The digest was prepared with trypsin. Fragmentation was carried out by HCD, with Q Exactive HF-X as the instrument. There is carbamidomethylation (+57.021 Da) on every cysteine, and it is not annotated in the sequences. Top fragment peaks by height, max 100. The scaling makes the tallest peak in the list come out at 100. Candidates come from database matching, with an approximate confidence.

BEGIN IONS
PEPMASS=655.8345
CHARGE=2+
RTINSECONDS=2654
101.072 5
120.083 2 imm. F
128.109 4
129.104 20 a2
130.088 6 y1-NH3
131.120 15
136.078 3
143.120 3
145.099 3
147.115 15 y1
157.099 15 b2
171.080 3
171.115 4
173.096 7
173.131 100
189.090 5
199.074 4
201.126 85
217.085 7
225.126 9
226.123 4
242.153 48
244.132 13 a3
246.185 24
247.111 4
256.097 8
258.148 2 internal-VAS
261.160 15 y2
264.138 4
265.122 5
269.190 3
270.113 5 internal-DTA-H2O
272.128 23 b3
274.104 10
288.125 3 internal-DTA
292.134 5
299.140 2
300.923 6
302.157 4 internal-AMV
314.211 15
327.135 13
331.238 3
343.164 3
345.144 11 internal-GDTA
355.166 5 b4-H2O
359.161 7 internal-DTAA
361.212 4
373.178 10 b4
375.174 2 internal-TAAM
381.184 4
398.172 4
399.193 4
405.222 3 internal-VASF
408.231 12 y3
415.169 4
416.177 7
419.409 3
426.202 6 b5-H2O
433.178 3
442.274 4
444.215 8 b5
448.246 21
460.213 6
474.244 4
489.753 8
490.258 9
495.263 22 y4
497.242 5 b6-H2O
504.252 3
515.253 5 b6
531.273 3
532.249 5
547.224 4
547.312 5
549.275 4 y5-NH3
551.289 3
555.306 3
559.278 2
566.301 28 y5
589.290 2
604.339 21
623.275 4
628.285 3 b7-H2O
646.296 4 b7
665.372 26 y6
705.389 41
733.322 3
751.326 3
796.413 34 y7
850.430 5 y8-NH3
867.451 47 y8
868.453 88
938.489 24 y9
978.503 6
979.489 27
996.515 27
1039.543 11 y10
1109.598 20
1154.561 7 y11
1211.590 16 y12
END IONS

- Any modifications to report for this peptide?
  No, there is none to report.

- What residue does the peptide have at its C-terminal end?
  The residue is lysine (K).

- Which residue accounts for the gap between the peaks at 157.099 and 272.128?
  Observed 115.029, residue mass 115.027, matched to aspartate (D).

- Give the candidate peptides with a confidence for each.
  1. VGDTAAMVASFNK (prob. 99%)

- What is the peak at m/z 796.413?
  The ion observed at m/z 796.413 is y7. It represents the last 7 residues (MVASFNK), charge 1+.

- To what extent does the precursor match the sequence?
  Expected m/z 655.8241; deviation +15.9 ppm.

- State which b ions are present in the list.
  b2, b3, b4, b5, b6 and b7.